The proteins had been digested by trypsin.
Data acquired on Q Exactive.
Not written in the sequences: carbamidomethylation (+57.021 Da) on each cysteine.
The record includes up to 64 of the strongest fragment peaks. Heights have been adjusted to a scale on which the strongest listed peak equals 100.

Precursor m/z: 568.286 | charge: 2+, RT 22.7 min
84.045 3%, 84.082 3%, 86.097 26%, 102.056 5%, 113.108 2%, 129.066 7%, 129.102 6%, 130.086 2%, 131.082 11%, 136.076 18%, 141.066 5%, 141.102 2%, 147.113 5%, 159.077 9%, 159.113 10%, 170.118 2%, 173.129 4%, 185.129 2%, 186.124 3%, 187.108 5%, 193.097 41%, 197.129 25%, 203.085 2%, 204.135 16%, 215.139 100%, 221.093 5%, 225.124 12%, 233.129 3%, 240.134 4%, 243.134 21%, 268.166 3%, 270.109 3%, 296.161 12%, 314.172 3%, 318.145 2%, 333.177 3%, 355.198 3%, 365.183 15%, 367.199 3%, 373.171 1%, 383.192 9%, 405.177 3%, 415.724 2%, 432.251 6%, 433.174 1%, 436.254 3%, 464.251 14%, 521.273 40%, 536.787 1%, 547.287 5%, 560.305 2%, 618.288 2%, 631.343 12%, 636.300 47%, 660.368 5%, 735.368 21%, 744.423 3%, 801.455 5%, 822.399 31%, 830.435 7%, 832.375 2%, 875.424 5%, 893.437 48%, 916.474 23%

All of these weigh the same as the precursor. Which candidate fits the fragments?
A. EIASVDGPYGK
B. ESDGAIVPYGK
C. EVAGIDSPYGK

The answer is A. Match counts for b and y ions: 11 for A, 4 for B and 4 for C.

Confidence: secure, 99%
Peak labels: 84.045 -> E-H2O immonium | 84.082 -> K-NH3 immonium | 86.097 -> L/I immonium | 102.056 -> a1 | 129.102 -> y1-H2O | 130.086 -> y1-NH3 | 131.082 -> int(AS-CO) | 136.076 -> Y immonium | 141.066 -> int(AS-H2O) | 147.113 -> y1 | 159.077 -> int(AS) | 185.129 -> int(IA) | 186.124 -> y2-H2O | 187.108 -> y2-NH3 | 193.097 -> int(YG-CO) | 204.135 -> y2 | 215.139 -> a2 | 221.093 -> int(YG) | 225.124 -> b2-H2O | 243.134 -> b2 | 270.109 -> int(DGP) | 296.161 -> b3-H2O | 314.172 -> b3 | 318.145 -> int(GPY) | 367.199 -> y3 | 373.171 -> int(ASVD) | 383.192 -> b4-H2O | 433.174 -> int(DGPY) | 464.251 -> y4 | 521.273 -> y5 | 618.288 -> y6-H2O | 636.300 -> y6 | 735.368 -> y7 | 822.399 -> y8 | 875.424 -> y9-H2O | 893.437 -> y9